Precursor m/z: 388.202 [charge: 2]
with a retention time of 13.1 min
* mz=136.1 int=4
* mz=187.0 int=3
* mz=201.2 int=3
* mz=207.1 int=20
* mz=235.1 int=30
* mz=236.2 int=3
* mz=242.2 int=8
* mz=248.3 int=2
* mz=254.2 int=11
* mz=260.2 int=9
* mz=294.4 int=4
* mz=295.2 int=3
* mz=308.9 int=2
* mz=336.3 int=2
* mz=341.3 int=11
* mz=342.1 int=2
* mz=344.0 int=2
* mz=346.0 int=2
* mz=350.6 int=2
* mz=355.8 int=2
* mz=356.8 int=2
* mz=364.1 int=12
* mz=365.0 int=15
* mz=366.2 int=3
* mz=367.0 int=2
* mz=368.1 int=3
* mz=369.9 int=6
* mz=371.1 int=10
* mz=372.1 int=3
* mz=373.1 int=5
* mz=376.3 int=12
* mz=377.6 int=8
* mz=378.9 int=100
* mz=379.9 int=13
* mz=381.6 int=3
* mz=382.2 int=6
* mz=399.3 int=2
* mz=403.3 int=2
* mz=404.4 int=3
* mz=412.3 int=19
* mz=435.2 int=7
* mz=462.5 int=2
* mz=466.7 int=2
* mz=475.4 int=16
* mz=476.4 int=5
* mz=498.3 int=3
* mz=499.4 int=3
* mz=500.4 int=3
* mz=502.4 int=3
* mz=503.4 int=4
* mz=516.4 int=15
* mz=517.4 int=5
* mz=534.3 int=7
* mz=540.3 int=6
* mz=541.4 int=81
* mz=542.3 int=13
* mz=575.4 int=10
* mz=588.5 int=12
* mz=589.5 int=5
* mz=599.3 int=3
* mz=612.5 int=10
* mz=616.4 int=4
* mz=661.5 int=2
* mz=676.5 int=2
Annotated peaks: 242.2 (y2 +GR[+10.0083]), 341.3 (y3 +V), 412.3 (y4 +A), 541.4 (y5 +E), 235.1 (b2 +YA), 364.1 (b3 +E), 435.2 (b4 +A), 534.3 (b5 +V), 207.1 (a2), 336.3 (a3), 378.9 (precursor-18^2), 542.3 (y5 M+1)
Likeliest peptide: YAEAVGR[+10.0083]
Conf.: firm
PTMs: a heavy SILAC label on R7; Matched intensity: 53%; Cleavages seen: 4 of 6; Protein: Phosphoglycerate kinase 1 (Pgk1, P09411); Location: 324-330; Taxon: Mus musculus; Observed mass: 774.389 Da

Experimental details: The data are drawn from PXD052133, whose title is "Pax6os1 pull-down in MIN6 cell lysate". Origin (species): Mus musculus. Experimental condition: strain: MIN6; material: cell lysate; treatment: RNA pull-down; bait: Pax6os1 (heavy) mixed with Slc16a1 3' UTR control (light). The protein sample was treated with trypsin for digestion. Spectra were acquired by CID fragmentation; the instrument was Orbitrap Fusion. Fragment m/z values are accurate only to about 0.5.